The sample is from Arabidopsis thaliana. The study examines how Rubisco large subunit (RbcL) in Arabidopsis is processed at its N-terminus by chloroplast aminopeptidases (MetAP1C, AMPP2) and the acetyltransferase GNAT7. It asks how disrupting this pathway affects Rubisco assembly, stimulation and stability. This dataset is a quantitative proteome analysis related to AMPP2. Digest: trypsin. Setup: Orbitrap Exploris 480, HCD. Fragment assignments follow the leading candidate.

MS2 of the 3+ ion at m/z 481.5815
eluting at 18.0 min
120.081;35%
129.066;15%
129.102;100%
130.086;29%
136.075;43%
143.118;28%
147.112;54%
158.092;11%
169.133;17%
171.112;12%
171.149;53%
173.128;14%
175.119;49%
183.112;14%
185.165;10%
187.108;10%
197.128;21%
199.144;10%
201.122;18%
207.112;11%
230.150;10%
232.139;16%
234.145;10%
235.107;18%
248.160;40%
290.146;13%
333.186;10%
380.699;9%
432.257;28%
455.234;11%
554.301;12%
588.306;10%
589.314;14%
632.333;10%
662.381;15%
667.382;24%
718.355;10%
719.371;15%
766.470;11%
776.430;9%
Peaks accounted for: y1 at 147.112; y6 at 662.381; y7 at 776.430; b2 at 199.144; y1-H2O at 129.102; y1-NH3 at 130.086; a2 at 171.149; imm. F at 120.081
Peptide: VVSSM(+15.99)FNSVSNKK
Conf.: 0.90
Competing matches: none found
Elemental formula: C61H103N17O21S
Precursor mass error: -0.6 ppm
Intensity explained: 36%
Bond coverage: 4 of 12